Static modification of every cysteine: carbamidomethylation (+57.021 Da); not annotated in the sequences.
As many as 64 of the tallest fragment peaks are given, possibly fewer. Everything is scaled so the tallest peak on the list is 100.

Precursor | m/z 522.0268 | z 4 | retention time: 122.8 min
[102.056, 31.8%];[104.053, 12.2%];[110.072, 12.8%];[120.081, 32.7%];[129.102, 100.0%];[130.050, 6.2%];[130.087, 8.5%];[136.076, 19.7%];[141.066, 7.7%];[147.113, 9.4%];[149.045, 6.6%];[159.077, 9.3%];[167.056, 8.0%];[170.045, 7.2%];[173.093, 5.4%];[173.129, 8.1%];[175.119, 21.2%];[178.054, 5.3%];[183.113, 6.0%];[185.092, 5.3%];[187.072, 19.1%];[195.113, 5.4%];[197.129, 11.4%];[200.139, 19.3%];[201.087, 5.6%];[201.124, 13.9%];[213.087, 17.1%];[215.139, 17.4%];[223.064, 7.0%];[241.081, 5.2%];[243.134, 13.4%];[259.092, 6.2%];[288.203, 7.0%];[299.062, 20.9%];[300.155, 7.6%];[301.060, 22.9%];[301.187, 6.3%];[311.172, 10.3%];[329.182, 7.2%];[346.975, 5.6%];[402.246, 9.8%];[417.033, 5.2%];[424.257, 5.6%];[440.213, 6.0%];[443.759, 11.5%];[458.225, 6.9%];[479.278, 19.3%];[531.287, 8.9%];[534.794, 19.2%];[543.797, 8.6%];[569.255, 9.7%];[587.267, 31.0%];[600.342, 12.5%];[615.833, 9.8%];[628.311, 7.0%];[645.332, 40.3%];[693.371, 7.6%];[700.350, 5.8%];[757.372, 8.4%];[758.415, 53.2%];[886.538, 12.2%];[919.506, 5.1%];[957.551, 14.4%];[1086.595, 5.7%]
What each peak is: {"175.119": "y1 +R", "288.203": "y2 +L", "402.246": "y3 +N", "531.287": "y4 +E", "645.332": "y5 +N", "758.415": "y6 +L", "443.759": "y7 2+ +K", "957.551": "y8 +A", "479.278": "y8 2+", "1086.595": "y9 +E", "543.797": "y9 2+", "600.342": "y10 2+ +L", "693.371": "y12 2+ +GE", "200.139": "b2 +KA", "329.182": "b3 +E", "458.225": "b4 +E", "587.267": "b5 +E", "700.350": "b6 +L", "757.372": "b7 +G", "628.311": "y5-NH3", "534.794": "y9-H2O 2+", "183.113": "b2-NH3", "311.172": "b3-H2O", "440.213": "b4-H2O", "569.255": "b5-H2O", "301.187": "a3", "159.077": "GE-CO internal", "173.093": "AE-CO internal", "187.072": "GE internal", "201.087": "AE internal", "215.139": "EL-CO internal", "241.081": "EE-H2O internal", "243.134": "EL internal", "259.092": "EE internal", "300.155": "ELG internal", "102.056": "imm(E)"}
Proposed peptide: KAEEELGELEAKLNENLR, probability 99%
Calculated monoisotopic mass: 2084.0750 Da
Precursor error: +1.5 ppm
Explained intensity: 55%
Cleavages seen: 16 of 17
Source protein: Structural maintenance of chromosomes protein 3 (SMC3, Q9UQE7)
Protein positions: 684-701
Neutral mass: 2084.078 Da
Order not fixed by the main ion series: K1-A2

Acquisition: The sample analysed here came from Homo sapiens. Recorded for this sample: material: peripheral blood mononuclear cells; treatment: inflammatory stimulation; extract: nuclear proteins; method: Q Exactive LC-MS/MS. The enzyme used for digestion was trypsin. The method of fragmentation was HCD.